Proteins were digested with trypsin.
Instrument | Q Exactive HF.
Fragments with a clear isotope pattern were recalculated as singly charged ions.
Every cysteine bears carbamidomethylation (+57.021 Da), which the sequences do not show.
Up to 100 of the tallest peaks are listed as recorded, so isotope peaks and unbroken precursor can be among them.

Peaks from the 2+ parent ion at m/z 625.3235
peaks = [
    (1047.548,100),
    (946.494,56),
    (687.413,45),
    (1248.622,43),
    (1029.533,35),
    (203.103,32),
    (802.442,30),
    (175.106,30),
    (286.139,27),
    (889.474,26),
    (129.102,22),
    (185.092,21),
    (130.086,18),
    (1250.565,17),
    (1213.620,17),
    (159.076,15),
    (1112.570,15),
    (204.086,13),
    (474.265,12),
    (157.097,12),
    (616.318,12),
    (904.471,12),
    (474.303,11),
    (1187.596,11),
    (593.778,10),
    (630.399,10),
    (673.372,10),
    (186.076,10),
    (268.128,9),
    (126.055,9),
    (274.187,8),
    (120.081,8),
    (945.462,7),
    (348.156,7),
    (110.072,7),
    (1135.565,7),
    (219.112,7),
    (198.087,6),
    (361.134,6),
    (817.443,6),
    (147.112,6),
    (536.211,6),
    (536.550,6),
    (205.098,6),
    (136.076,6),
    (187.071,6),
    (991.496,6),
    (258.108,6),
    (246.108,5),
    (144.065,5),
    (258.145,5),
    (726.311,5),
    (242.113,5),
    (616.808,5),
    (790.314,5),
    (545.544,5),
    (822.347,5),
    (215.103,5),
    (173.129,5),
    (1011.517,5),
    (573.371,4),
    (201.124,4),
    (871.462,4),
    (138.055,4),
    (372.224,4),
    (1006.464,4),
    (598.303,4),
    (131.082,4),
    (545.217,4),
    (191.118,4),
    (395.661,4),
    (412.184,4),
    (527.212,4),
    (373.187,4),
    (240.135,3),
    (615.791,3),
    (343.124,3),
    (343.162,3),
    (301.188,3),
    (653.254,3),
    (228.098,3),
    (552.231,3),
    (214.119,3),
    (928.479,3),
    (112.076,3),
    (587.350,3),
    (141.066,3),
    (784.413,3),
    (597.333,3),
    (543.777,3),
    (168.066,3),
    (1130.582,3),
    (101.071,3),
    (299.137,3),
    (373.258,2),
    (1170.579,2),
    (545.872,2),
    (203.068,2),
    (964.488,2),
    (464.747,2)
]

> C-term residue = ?
R, arginine.

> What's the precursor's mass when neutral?
The calculation (m/z − 1.00728) × 2 returns 1248.632 Da.

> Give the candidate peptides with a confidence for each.
TTTGSDGGVTVVR
Conf.: confident
Lower-ranked matches: none in contention

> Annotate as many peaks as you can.
1047.548	y11
946.494	y10
687.413	y7
1029.533	y11-H2O
203.103	b2
802.442	y8
175.106	a2
286.139	b3-H2O
889.474	y9
129.102	internal GV-CO
185.092	b2-H2O
159.076	internal TG
157.097	internal GV
616.318	parent-H2O(2+)
474.303	y4
630.399	y6
274.187	y2
361.134	internal TGSD
246.108	internal TGS
258.145	internal GVT
616.808	parent-NH3(2+)
173.129	internal VT-CO
573.371	y5
201.124	internal VT
871.462	y9-H2O
131.082	internal TG-CO
545.217	b6-H2O
240.135	internal GVT-H2O
343.162	b4-H2O
228.098	internal TGS-H2O
214.119	internal GGV
928.479	y10-H2O
141.066	internal TG-H2O
1130.582	y12-H2O
373.258	y3
203.068	internal SD
464.747	y10-H2O(2+)

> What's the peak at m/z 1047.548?
That's y11 at m/z 1047.548, in other words the last 11 residues (TGSDGGVTVVR), charge 1+.

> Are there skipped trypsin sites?
Zero missed sites.

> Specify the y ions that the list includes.
y2, y3, y4, y5, y6, y7, y8, y9, y10 and y11.

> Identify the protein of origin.
AT-hook motif nuclear-localized protein 2 (AHL2, O49658), residues 10 to 22 (not unique: other genes encoding it, 3).